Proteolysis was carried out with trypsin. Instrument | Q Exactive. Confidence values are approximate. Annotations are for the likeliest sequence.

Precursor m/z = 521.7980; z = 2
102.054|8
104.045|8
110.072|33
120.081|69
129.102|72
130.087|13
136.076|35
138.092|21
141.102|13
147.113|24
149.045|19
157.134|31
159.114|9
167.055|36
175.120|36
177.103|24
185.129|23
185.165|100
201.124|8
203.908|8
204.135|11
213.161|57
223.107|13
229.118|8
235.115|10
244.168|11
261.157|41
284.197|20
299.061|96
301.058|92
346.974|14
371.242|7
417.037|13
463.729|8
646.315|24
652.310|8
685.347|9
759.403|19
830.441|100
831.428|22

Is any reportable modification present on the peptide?
No.

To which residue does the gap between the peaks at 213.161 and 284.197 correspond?
The distance between the peaks is 71.036, which fits the residue mass of alanine (A), 71.037.

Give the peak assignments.
102.054 (imm. E), 175.120 (y1), 185.165 (a2), 213.161 (b2), 284.197 (b3), 646.315 (y5), 759.403 (y6), 830.441 (y7)

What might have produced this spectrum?
VLALNEVER - secure, 98%

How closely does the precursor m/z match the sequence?
Calculated m/z: 521.7982; error: -0.4 ppm.

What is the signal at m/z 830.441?
m/z 830.441 is due to y7, that is, the last 7 residues (ALNEVER), charge 1+.